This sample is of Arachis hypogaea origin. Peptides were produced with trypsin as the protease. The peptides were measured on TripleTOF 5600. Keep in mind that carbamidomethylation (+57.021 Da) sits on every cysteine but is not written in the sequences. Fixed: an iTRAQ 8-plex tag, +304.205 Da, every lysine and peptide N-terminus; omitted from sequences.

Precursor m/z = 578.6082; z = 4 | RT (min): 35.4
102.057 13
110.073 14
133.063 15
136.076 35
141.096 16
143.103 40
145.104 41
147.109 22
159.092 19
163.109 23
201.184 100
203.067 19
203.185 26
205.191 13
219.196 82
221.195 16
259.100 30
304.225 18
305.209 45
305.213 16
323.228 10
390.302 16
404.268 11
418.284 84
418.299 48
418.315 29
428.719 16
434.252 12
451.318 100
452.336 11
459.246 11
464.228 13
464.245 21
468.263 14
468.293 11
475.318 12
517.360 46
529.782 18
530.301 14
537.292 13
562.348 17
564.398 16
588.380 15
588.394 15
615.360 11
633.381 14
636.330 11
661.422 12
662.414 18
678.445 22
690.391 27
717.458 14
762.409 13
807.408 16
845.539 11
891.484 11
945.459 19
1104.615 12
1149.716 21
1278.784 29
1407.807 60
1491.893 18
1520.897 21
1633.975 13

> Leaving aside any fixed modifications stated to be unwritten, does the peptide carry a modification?
None to report.

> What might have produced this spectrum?
1. LVAEKEELLNLK, 0.99

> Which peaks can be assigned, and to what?
305.209,whole tag
390.302,a1
418.299,b1
451.318,y1
517.360,b2
564.398,y2
588.394,b3
633.381,AEK internal
661.422,y3-NH3
678.445,y3
717.458,b4
1149.716,b5
1278.784,b6
1407.807,b7
1520.897,b8
1633.975,b9

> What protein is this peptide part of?
GrpE protein homolog (Ahy_A07g031245, A0A445C3C5), residues 867 to 878 (not unique: other genes encoding it, 1).

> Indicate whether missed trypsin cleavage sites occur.
1 (after K5).

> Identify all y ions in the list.
y1, y2 and y3.